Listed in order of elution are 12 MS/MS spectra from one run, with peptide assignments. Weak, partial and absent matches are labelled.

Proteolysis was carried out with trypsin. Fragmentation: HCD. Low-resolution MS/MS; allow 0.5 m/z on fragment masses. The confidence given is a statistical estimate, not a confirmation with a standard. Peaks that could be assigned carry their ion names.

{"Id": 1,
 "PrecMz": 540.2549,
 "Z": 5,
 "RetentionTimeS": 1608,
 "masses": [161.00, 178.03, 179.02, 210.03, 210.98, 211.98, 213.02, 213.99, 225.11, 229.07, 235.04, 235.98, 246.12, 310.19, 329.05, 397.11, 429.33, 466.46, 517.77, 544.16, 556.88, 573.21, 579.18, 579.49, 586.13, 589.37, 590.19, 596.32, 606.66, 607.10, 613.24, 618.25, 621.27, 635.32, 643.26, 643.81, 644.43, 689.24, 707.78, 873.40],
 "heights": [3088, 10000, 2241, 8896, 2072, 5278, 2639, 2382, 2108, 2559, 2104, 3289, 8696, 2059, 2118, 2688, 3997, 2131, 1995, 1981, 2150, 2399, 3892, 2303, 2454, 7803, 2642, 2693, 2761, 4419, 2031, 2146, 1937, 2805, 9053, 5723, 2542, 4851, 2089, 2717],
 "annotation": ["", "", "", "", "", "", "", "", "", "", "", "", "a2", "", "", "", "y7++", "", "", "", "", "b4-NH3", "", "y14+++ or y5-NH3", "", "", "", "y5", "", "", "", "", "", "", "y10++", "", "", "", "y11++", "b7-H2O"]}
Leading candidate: C(+57.02)IC(+57.02)RPGFAPSHEPH(+57.02)HC(+57.02)TPARPR
Confidence in the match: unlikely, 20%
Close rivals: C(+57.02)IC(+57.02)RPGFAPSHEPHH(+57.02)C(+57.02)TPARPR, unlikely, 15%
Localization is not certain.

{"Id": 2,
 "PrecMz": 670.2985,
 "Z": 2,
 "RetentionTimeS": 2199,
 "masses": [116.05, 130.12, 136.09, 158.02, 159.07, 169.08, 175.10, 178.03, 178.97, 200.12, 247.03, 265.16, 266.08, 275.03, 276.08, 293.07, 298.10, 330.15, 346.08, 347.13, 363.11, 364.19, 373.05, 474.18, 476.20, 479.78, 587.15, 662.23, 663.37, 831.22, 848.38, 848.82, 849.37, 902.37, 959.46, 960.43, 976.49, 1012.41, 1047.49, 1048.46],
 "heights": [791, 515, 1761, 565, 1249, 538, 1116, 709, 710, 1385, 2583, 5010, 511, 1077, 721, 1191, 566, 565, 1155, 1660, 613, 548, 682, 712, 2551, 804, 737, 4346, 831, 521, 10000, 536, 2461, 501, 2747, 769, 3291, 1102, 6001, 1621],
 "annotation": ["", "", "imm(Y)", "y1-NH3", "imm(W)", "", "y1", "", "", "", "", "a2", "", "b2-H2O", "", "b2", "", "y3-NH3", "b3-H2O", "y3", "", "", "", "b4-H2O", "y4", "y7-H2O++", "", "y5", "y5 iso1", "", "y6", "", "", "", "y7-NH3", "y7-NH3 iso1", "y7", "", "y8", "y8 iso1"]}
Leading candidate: EYAQWE(+57.02)EATR
Confidence in the match: likely, 70%

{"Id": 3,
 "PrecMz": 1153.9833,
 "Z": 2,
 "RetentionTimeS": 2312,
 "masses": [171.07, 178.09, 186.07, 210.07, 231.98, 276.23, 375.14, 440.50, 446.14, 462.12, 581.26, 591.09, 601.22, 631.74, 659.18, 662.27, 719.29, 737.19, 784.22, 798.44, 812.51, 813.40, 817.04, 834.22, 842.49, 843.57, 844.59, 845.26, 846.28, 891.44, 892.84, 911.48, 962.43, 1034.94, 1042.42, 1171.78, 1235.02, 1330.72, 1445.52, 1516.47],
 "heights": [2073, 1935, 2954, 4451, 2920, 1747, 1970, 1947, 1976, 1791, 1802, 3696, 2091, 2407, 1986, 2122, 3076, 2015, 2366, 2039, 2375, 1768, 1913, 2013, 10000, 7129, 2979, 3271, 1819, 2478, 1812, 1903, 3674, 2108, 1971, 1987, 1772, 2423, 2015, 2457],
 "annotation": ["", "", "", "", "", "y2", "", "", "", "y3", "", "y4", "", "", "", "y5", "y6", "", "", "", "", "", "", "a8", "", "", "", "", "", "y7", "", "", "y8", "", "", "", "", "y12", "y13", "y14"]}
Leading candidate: LSTDC(+57.02)VDADGSSHAD(+57.02)GAEWTR
Confidence in the match: unlikely, 30%

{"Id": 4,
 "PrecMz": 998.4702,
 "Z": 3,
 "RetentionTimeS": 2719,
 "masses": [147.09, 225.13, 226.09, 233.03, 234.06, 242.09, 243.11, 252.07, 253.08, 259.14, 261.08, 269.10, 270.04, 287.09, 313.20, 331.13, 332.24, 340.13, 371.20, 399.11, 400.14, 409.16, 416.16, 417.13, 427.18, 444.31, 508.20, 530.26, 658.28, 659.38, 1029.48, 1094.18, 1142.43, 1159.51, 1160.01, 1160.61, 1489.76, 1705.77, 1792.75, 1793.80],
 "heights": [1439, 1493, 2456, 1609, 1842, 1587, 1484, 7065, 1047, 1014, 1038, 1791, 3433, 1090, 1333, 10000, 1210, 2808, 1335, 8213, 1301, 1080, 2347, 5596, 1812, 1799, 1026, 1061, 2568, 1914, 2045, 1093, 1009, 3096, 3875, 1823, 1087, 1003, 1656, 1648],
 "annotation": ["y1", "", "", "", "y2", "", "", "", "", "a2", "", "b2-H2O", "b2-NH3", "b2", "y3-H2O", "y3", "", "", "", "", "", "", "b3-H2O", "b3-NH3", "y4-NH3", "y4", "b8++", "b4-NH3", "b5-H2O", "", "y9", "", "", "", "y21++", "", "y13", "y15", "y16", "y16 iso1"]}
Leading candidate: (+57.02)-QTFLEPQNSVSSEETDDNKQNTLPSK
Confidence in the match: unlikely, 30%

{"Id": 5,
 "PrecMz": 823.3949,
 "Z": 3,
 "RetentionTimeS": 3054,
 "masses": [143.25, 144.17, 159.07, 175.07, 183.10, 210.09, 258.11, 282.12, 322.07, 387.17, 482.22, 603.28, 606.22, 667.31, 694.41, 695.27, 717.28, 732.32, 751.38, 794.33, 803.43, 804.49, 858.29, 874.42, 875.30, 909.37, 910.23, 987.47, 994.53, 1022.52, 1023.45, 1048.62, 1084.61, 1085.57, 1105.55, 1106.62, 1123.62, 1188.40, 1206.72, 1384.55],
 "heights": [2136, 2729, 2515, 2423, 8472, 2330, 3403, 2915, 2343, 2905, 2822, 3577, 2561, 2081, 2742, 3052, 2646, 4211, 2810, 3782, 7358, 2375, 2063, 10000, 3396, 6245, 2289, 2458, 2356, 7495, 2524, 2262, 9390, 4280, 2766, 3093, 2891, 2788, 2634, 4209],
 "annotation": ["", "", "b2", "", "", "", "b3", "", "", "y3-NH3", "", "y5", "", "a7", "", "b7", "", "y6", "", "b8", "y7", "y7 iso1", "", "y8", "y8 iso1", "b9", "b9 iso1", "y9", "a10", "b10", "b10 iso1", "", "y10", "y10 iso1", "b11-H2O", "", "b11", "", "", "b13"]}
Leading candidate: SAVAGDH(+57.02)VDLTTC(+57.02)PLAAEAQQEK
Confidence in the match: possible, 55%
Close rivals: SAVAGD(+57.02)HVDLTTC(+57.02)PLAAEAQQEK, unlikely, 20%
Localization is not certain.

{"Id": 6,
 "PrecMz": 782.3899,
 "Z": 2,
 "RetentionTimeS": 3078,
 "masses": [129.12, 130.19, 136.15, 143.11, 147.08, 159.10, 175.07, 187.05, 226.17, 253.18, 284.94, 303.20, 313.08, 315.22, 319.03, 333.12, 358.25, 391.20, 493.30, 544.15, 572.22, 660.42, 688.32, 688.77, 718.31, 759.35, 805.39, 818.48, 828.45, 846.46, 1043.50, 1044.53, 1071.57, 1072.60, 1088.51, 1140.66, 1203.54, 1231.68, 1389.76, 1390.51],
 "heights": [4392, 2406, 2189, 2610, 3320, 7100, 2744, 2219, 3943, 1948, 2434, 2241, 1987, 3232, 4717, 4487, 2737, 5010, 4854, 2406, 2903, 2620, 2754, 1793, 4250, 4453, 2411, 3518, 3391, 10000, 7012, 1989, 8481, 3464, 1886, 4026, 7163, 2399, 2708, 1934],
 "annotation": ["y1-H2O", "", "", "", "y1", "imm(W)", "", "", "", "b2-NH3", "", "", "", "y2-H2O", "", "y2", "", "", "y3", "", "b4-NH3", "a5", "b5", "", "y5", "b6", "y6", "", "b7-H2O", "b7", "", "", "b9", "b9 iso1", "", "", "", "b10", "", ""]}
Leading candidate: LRD(+57.02)FVASPQC(+57.02)WK
Confidence in the match: possible, 55%

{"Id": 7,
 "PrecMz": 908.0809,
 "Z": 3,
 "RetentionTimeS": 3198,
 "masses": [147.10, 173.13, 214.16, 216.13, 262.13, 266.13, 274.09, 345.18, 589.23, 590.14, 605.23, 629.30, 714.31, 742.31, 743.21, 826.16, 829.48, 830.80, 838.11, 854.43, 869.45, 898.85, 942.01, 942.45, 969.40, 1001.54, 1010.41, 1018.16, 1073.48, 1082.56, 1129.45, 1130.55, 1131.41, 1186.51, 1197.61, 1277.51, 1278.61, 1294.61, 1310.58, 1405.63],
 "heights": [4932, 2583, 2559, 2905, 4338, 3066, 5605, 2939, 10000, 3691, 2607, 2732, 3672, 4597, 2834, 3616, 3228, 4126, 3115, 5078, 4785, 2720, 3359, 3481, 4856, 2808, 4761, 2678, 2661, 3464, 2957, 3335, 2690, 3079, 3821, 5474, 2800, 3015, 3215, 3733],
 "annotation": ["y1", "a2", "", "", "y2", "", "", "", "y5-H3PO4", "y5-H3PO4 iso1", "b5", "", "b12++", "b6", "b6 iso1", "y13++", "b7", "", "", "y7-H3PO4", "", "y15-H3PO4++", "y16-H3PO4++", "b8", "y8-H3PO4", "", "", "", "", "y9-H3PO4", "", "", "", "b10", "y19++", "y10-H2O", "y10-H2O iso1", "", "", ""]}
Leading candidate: LSQEFHSLEDKLDLDHKS(+79.97)EEDK
Confidence in the match: probable, 95%

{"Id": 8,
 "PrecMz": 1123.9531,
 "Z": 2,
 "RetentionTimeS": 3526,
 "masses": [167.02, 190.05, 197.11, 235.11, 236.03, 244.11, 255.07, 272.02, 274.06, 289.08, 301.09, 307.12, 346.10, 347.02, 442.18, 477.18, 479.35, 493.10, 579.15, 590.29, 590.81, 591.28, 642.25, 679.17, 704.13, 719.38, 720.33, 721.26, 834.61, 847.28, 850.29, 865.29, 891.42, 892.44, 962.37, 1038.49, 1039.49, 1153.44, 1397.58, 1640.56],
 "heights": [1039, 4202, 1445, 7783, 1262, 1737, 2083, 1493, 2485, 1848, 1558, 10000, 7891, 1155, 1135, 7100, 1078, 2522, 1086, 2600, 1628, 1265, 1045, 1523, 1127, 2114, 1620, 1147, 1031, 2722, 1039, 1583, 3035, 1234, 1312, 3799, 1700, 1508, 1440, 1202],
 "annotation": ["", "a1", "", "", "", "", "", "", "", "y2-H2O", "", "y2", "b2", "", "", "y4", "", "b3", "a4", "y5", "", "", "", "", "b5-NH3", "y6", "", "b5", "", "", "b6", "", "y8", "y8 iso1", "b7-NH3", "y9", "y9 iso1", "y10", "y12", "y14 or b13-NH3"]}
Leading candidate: (+57.02)-C(+57.02)QFNNEEDDFGDEIGIC(+57.02)K
Confidence in the match: likely, 65%

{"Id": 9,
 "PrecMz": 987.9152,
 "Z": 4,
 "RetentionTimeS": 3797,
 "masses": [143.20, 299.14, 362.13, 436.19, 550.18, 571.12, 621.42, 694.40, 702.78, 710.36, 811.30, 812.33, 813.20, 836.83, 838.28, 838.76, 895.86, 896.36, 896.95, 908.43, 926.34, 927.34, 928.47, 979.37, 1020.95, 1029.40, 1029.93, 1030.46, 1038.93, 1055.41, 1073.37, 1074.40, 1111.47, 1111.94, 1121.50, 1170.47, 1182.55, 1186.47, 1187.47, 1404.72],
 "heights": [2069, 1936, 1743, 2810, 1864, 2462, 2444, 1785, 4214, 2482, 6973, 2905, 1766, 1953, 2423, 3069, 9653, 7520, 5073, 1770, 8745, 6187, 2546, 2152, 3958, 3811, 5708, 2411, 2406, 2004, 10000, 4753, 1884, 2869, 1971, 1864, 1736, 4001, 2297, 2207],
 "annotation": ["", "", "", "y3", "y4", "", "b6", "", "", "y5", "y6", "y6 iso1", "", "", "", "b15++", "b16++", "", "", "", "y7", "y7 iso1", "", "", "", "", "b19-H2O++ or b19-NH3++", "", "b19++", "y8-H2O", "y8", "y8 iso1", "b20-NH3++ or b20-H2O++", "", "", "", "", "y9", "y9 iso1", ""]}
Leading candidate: LTDPHGPFAQC(+57.02)H(+57.02)SAVDPSTYYSNC(+57.02)LFDTC(+57.02)NC(+57.02)EK
Confidence in the match: unlikely, 10%
Close rivals: LTDPH(+57.02)GPFAQC(+57.02)HSAVDPSTYYSNC(+57.02)LFDTC(+57.02)NC(+57.02)EK, unlikely, 10%; (+57.02)-LTDPHGPFAQC(+57.02)HSAVDPSTYYSNC(+57.02)LFDTC(+57.02)NC(+57.02)EK, unlikely, 5%
Localization is not certain.

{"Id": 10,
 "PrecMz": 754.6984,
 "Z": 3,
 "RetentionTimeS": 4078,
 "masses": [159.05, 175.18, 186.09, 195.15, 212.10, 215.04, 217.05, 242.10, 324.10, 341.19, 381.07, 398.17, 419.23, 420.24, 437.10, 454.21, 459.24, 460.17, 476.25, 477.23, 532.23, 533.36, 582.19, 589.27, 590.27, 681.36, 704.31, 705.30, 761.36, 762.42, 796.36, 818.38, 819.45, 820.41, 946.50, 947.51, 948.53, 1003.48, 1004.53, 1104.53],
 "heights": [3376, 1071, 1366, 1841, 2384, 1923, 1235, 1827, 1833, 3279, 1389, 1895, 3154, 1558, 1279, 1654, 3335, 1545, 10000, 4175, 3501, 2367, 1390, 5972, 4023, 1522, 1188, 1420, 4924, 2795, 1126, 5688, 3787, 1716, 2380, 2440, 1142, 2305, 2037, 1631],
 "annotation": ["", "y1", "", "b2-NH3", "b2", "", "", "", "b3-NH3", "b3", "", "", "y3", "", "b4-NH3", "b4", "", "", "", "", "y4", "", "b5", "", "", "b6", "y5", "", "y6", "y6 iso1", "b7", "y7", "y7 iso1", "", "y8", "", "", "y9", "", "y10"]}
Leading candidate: NPELQVDFGTGTGQGGD(+57.02)IPFR
Confidence in the match: possible, 50%

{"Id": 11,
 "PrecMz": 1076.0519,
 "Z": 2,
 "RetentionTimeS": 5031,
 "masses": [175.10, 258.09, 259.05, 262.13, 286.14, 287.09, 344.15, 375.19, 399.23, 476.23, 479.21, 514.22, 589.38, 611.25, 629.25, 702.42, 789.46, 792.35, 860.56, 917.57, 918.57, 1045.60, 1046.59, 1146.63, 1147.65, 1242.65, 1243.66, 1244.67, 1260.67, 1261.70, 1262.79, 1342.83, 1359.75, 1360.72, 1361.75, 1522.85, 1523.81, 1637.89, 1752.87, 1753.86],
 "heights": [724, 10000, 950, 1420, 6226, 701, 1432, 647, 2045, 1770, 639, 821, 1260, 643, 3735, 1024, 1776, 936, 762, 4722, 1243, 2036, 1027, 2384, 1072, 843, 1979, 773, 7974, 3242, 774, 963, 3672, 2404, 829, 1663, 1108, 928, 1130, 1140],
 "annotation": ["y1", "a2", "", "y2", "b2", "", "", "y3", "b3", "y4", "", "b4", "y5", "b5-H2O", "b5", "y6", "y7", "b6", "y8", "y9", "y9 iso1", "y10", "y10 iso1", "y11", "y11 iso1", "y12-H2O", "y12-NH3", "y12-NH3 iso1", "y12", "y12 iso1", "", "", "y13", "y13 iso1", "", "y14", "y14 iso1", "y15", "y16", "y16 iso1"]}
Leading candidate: (+57.02)-DLLDDYVNTQGASLLTLSR
Confidence in the match: possible, 50%
Close rivals: D(+57.02)LLDDYVNTQGASLLTLSR, unlikely, 20%
Localization is not certain.

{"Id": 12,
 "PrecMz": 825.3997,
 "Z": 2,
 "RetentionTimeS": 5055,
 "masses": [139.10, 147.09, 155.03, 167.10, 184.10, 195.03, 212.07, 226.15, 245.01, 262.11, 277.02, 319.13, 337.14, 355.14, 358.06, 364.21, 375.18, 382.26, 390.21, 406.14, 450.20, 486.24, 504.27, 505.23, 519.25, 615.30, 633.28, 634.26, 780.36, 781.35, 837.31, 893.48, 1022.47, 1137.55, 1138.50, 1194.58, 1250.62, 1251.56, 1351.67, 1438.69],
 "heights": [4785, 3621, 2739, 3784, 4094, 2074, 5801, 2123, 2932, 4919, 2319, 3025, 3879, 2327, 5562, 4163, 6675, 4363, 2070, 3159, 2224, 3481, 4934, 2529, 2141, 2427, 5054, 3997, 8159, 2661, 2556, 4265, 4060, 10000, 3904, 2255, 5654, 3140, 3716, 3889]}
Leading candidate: no reliable match